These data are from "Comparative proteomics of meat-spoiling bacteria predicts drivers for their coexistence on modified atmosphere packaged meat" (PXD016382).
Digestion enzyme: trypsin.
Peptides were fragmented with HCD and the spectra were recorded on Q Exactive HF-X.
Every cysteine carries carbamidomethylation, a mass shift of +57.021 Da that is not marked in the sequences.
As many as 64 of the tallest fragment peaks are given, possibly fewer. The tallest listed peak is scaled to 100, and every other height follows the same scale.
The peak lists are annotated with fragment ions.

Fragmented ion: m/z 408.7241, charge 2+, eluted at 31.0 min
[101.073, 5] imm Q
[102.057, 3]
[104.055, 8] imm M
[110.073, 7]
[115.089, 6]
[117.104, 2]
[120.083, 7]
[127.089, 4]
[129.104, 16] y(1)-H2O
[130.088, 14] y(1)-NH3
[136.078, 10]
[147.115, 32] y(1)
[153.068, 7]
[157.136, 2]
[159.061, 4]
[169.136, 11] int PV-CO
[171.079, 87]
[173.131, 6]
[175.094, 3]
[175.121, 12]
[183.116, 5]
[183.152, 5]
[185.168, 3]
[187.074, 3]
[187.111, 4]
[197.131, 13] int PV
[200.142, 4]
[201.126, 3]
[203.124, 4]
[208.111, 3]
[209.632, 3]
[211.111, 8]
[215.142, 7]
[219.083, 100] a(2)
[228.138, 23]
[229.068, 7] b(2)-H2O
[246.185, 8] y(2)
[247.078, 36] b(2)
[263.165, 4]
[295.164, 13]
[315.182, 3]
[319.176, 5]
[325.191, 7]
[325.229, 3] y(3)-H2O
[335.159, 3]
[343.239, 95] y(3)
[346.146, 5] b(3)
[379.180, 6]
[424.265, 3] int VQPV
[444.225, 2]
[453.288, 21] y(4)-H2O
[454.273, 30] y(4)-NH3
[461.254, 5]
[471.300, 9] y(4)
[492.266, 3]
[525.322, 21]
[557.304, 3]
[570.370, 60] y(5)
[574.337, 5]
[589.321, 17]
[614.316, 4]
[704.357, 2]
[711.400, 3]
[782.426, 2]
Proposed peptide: DMVQPVK (almost certain)
Elemental formula: C35H61N9O11S; Calculated monoisotopic mass: 815.4211 Da; Mass error: +15.3 ppm; Source protein: Dihydrolipoyl dehydrogenase (lpdA, A0A1D2LH46); Position in protein: 218-224; Neutral mass: 815.434 Da
Another precursor seems to contribute: INPIGM(ox)R, charge 2, m/z 408.73; its peaks: 175.121 -> y(1); 228.138 -> b(2); 325.191 -> b(3); 379.180 -> y(3); 492.266 -> y(4); 589.321 -> y(5)